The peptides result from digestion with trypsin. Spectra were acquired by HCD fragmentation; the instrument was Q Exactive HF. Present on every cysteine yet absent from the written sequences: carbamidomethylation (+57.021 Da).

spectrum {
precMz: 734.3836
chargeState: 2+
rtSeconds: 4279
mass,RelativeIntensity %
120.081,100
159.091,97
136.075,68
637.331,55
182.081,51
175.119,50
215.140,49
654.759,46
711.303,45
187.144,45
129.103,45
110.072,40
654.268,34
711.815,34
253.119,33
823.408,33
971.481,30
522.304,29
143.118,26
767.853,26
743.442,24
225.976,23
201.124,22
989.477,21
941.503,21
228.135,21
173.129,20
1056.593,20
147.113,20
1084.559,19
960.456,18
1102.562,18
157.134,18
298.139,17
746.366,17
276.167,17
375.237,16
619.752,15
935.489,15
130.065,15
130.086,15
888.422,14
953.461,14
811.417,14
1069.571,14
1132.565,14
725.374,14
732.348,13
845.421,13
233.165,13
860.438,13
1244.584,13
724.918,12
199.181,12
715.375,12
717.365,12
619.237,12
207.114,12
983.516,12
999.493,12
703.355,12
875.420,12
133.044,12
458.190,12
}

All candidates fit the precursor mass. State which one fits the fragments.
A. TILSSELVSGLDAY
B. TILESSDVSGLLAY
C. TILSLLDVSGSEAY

B fits best.

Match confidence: very high
Peak identities:
- 136.075: immonium Y
- 182.081: y(1)
- 215.140: b(2)
- 187.144: a(2)
- 253.119: y(2)
- 971.481: b(10)-H2O
- 989.477: b(10)
- 1084.559: b(11)-H2O
- 1102.562: b(11)
- 746.366: b(7)
- 725.374: parent-H2O++
- 845.421: b(8)